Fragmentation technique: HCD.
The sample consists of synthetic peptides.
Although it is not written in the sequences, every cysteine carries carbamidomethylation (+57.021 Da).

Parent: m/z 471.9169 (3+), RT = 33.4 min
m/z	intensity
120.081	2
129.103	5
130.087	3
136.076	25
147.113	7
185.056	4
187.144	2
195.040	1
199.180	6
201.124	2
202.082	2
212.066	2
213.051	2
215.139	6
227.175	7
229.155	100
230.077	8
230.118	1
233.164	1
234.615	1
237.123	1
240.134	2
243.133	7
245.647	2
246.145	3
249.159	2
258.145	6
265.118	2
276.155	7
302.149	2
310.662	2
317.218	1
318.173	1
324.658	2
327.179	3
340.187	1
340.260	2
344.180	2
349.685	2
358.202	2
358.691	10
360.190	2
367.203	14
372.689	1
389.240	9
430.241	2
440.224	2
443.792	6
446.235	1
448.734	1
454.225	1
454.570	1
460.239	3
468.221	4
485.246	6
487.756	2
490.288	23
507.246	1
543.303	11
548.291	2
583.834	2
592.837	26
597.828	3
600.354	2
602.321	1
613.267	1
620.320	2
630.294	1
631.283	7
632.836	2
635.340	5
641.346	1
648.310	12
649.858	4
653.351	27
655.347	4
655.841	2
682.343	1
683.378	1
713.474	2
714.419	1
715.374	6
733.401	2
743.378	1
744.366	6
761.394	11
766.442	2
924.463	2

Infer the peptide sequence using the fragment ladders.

Precursor at m/z 471.9169 and 3+, hence neutral mass 1412.729 Da.

The y ladder begins at 19.018 (water plus a proton) and is read from the C-terminus:
y1 147.113: +128.095 = K
y2 276.155: +129.042 = E
y3 389.240: +113.085 = L/I
y4 490.288: +101.048 = T
y5 653.351: +163.063 = Y
y6 766.442: +113.091 = L/I
Difference between MH+ and the last y ion: 647.29 = a gap, left open

b series, reading in from the N-terminus, initial value a proton (1.007):
b2 230.077: +229.070 = a gap consistent with D + N
b4 485.246: +255.169 = a gap consistent with R + V
b5 648.310: +163.064 = Y
b6 761.394: +113.084 = L/I
b7 924.463: +163.069 = Y

That gives <gap 229.070><gap 255.169>YLYTLEK; these steps do not settle the rest. Mass does not tell L from I, so L stands for either.

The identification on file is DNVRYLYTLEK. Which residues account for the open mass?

The gap of 229.070 is DN, calculated 229.070.
The gap of 255.169 is VR, calculated 255.170.
Its calculated mass is 1412.730 Da, and the precursor gives 1412.729.

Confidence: 99%
Matched peaks:
129.103  y(1)-H2O
130.087  y(1)-NH3
136.076  immonium Y
147.113  y(1)
187.144  int TL-CO
202.082  a(2)
212.066  b(2)-H2O
213.051  b(2)-NH3
215.139  int TL
230.077  b(2)
234.615  b(4)-NH3++
237.123  int YT-CO
243.133  int LE
245.647  y(4)++
258.145  y(2)-H2O
265.118  int YT
276.155  y(2)
318.173  y(5)-H2O++
324.658  b(5)++
327.179  y(5)++
344.180  int TLE
372.689  b(6)-NH3++
389.240  y(3)
468.221  b(4)-NH3
485.246  b(4)
490.288  y(4)
507.246  int YTLE
543.303  y(8)++
583.834  y(9)-H2O++
592.837  y(9)++
620.320  a(5)
630.294  b(5)-H2O
631.283  b(5)-NH3
635.340  y(5)-H2O
641.346  y(10)-NH3++
648.310  b(5)
649.858  y(10)++
653.351  y(5)
733.401  a(6)
743.378  b(6)-H2O
744.366  b(6)-NH3
761.394  b(6)
766.442  y(6)
924.463  b(7)